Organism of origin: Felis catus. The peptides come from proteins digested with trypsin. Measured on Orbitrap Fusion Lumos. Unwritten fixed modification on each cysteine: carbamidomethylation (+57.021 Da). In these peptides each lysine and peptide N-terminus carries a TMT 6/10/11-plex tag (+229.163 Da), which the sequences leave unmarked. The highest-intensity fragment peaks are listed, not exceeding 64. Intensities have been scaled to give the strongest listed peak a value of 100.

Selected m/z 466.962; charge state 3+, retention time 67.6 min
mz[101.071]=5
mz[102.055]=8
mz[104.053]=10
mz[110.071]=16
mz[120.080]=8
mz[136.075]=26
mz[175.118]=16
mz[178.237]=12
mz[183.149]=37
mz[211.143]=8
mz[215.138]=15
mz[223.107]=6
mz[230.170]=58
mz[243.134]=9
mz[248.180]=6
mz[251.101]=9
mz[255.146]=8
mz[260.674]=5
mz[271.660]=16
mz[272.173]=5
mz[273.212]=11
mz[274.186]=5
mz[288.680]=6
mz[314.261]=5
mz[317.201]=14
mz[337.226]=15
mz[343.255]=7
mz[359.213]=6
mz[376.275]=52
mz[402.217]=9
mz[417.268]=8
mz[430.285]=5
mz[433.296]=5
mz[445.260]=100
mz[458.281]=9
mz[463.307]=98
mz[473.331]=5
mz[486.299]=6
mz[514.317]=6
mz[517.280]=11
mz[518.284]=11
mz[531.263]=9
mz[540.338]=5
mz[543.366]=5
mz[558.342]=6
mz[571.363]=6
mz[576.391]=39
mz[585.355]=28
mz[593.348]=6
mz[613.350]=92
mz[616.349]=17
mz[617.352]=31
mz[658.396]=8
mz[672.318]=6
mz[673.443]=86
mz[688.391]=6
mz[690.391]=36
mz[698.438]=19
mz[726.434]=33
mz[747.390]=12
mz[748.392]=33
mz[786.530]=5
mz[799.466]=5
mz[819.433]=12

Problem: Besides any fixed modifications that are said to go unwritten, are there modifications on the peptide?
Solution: No, nothing to report.

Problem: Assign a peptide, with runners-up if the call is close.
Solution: {"SQPALPISK": "confident"}

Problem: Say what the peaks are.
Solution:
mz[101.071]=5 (Imm-Q)
mz[102.055]=8 (unassigned)
mz[104.053]=10 (unassigned)
mz[110.071]=16 (unassigned)
mz[120.080]=8 (unassigned)
mz[136.075]=26 (unassigned)
mz[175.118]=16 (unassigned)
mz[178.237]=12 (unassigned)
mz[183.149]=37 (internal-LP-CO)
mz[211.143]=8 (internal-LP)
mz[215.138]=15 (unassigned)
mz[223.107]=6 (unassigned)
mz[230.170]=58 (cleaved tag)
mz[243.134]=9 (unassigned)
mz[248.180]=6 (unassigned)
mz[251.101]=9 (unassigned)
mz[255.146]=8 (unassigned)
mz[260.674]=5 (unassigned)
mz[271.660]=16 (unassigned)
mz[272.173]=5 (unassigned)
mz[273.212]=11 (unassigned)
mz[274.186]=5 (unassigned)
mz[288.680]=6 (unassigned)
mz[314.261]=5 (unassigned)
mz[317.201]=14 (b1)
mz[337.226]=15 (y4++)
mz[343.255]=7 (unassigned)
mz[359.213]=6 (unassigned)
mz[376.275]=52 (y1)
mz[402.217]=9 (unassigned)
mz[417.268]=8 (a2)
mz[430.285]=5 (unassigned)
mz[433.296]=5 (unassigned)
mz[445.260]=100 (b2)
mz[458.281]=9 (unassigned)
mz[463.307]=98 (y2)
mz[473.331]=5 (unassigned)
mz[486.299]=6 (unassigned)
mz[514.317]=6 (a3)
mz[517.280]=11 (unassigned)
mz[518.284]=11 (unassigned)
mz[531.263]=9 (unassigned)
mz[540.338]=5 (unassigned)
mz[543.366]=5 (unassigned)
mz[558.342]=6 (unassigned)
mz[571.363]=6 (unassigned)
mz[576.391]=39 (y3)
mz[585.355]=28 (a4)
mz[593.348]=6 (unassigned)
mz[613.350]=92 (b4)
mz[616.349]=17 (unassigned)
mz[617.352]=31 (unassigned)
mz[658.396]=8 (unassigned)
mz[672.318]=6 (unassigned)
mz[673.443]=86 (y4)
mz[688.391]=6 (unassigned)
mz[690.391]=36 (unassigned)
mz[698.438]=19 (a5)
mz[726.434]=33 (b5)
mz[747.390]=12 (unassigned)
mz[748.392]=33 (unassigned)
mz[786.530]=5 (y5)
mz[799.466]=5 (unassigned)
mz[819.433]=12 (unassigned)

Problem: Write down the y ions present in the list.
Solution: y1, y2, y3, y4 and y5.

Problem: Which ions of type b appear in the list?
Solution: b1, b2, b4 and b5.

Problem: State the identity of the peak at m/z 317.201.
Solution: That peak, m/z 317.201, is b1: the first residue (S), charge 1+.

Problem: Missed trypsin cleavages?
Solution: No missed cleavages.